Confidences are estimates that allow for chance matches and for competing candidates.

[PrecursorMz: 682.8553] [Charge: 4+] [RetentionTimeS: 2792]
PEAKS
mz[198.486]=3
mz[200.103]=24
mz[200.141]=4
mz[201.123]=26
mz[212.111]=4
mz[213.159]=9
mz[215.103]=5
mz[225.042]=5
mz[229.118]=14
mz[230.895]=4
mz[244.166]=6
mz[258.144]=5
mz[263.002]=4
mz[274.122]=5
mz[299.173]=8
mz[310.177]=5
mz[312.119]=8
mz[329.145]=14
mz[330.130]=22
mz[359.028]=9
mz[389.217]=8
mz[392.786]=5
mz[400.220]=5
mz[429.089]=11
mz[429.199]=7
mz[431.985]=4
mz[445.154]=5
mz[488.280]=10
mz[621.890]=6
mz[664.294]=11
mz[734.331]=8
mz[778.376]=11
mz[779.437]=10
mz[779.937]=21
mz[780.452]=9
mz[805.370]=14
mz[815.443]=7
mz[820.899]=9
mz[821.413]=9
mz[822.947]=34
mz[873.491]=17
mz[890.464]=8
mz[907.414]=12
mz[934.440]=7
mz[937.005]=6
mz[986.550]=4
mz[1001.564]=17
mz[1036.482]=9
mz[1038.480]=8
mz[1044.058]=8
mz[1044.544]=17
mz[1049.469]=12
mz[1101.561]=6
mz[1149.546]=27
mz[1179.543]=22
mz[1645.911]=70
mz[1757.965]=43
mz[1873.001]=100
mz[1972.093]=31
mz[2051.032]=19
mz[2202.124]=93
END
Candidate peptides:
1. AQEVVDDVDISAEDIKKGAEKVNQK [firm]
Theoretical neutral mass: 2727.3927 Da
Intensity explained: 57%
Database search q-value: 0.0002
Protein match: Asr2p (ASR2, A0A1D8PTU7)
Residues: 145-169
Species: Candida albicans
Observed mass: 2727.392 Da
Order taken from the database: A1-Q2, A12-D14, I15-K16, G18-K21, N23-K25
Annotated peaks: b2+ 200.103, IS internal 201.123, VD internal 215.103, EV internal 229.118, y2-NH3+ 258.144, b3-NH3+ 312.119, b3+ 329.145, VDD internal 330.130, y3+ 389.217, y7-NH3++ 400.220, VVDD internal 429.199, DDVD internal 445.154, y4+ 488.280, y11++ 621.890, y14++ 779.437, y15++ 822.947, y8+ 873.491, y17++ 937.005, y18++ 986.550, y9+ 1001.564, y19++ 1044.058, y20++ 1101.561, y16+ 1757.965, y17+ 1873.001, y18+ 1972.093, y20+ 2202.124

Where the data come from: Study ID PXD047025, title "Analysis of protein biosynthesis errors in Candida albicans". The sample material stems from Candida albicans. Sample details: strain: T0; genotype: wild type; material: cells; medium: YPD; time: exponential phase (OD 1.0-1.5). Proteins were cut into peptides with trypsin. The experiment used Q Exactive as its mass spectrometer.